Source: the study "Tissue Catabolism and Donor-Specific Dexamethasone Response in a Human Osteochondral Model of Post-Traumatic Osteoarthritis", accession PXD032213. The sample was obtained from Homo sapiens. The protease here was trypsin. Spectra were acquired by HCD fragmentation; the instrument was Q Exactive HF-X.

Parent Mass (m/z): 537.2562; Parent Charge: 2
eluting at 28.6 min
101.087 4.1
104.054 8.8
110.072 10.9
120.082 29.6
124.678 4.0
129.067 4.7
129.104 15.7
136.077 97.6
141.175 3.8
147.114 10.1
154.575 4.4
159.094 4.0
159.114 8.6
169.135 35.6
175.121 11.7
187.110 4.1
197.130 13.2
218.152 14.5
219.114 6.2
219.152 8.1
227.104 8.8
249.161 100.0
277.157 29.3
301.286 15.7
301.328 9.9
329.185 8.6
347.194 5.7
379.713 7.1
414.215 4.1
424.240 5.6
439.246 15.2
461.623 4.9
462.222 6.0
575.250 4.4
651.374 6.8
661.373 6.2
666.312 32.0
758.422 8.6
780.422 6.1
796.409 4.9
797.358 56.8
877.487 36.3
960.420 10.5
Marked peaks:
- 147.114: y1 +K
- 218.152: y2 +A
- 347.194: y3 +E
- 462.222: y4 +D
- 666.312: y6 +GF
- 797.358: y7 +M
- 960.420: y8 +Y
- 277.157: b2 +LY
- 129.104: y1-H2O
- 329.185: y3-H2O
- 249.161: a2
- 104.054: M immonium
- 120.082: F immonium
- 136.077: Y immonium
First choice: LYMGFDEAK
ID confidence: 99%
Formula: C49H72N10O15S
Calculated mass: 1072.4899 Da
Mass error: +7.4 ppm
Bond coverage: 7 of 8
Observed mass: 1072.498 Da
Residues the ladder does not order: G4-F5